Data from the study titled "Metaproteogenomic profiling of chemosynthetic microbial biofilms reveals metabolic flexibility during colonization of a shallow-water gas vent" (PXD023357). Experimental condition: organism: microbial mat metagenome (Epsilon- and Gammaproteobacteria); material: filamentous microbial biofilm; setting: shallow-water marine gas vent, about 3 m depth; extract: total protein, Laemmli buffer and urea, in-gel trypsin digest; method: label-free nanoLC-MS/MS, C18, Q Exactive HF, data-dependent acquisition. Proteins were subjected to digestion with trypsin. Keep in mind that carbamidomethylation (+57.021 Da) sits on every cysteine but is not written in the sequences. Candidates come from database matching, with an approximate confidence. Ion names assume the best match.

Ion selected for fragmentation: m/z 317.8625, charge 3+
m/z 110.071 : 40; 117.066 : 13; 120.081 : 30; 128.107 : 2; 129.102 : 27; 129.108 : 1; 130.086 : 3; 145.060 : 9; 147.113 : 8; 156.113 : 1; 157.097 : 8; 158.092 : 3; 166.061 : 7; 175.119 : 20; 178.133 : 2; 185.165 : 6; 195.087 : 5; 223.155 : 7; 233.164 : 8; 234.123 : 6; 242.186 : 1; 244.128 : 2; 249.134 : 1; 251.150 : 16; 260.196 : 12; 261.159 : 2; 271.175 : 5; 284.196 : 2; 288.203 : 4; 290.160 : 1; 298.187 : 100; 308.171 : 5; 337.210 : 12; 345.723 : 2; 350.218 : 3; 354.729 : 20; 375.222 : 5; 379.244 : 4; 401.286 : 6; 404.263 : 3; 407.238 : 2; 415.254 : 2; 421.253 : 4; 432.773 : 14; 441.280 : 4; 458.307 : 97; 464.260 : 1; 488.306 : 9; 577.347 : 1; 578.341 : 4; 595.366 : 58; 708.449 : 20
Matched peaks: 298.187 [y5(2+)]; 458.307 [y4]; 595.366 [y5]; 110.071 [immonium H]; 129.102 [int(GV-CO)]; 354.729 [y6(2+)]; 708.449 [y6]; 175.119 [y1]; 251.150 [int(LH)]; 432.773 [y8(2+)]; 117.066 [a2]; 145.060 [b2]; 157.097 [int(GV)]; 223.155 [int(LH-CO)]; 401.286 [y3]; 195.087 [int(HG)]; 308.171 [int(LHG)]; 271.175 [y2-NH3]; 288.203 [y2]; 421.253 [int(LHGL)]; 578.341 [y5-NH3]; 441.280 [y4-NH3]; 350.218 [int(VLH)]; 158.092 [y1-NH3]; 404.263 [y7(2+)]; 407.238 [int(GVLH)]; 244.128 [b3]; 284.196 [int(GLL)]
Suggested sequence: SGVLHGLLR
Confidence in the match: 99%
Mods: none
Share of listed intensity explained: 79%
Bonds covered: 8 of 8
Observed mass: 950.566 Da
Order taken from the database: none